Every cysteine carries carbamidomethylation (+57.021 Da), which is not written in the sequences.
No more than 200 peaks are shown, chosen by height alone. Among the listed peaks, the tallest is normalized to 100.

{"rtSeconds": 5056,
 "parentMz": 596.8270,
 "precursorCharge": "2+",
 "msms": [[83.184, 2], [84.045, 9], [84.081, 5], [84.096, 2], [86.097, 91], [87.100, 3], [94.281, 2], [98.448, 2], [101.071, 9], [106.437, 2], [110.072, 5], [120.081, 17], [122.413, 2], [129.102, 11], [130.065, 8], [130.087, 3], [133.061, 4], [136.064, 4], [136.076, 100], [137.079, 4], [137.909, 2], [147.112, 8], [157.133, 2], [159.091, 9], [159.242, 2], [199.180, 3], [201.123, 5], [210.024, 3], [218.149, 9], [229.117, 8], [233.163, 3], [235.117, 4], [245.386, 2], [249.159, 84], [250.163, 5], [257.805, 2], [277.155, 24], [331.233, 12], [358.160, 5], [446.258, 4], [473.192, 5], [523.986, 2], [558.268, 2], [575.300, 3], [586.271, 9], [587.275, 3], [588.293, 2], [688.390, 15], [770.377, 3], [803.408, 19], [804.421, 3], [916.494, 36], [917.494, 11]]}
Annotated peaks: y1 at 147.112 | y2 at 218.149 | y3 at 331.233 | y4 at 446.258 | y5 at 575.300 | y6 at 688.390 | y7 at 803.408 | y8 at 916.494 | b2 at 277.155 | y1-H2O at 129.102 | y1-NH3 at 130.087 | y2-NH3 at 201.123 | a2 at 249.159 | internal LD at 229.117 | internal DLE at 358.160 | imm. E-H2O at 84.045 | imm. K-NH3 at 84.081 | imm. L/I at 86.097 | imm. Y at 136.076 | imm. L/I M+1 at 87.100 | imm. Y M+1 at 137.079 | a2 M+1 at 250.163 | y8 M+1 at 917.494
ID: YLLDLEDLAK
Confidence: confident, 99%
Also possible: none
Chemical formula: C55H89N11O18
Explained intensity: 80%
Bond coverage: 8 of 9
Residues whose order the peaks leave open: Y1-L2

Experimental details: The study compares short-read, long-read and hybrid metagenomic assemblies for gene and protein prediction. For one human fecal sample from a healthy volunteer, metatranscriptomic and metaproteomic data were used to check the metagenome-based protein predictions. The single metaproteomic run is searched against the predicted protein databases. Experimental condition: organism: human gut metagenome; material: feces; clinical group: healthy; extract: protein fraction from sequential DNA/RNA/protein extraction, in-gel tryptic digest. The proteins had been digested by trypsin. Spectra from Q Exactive HF.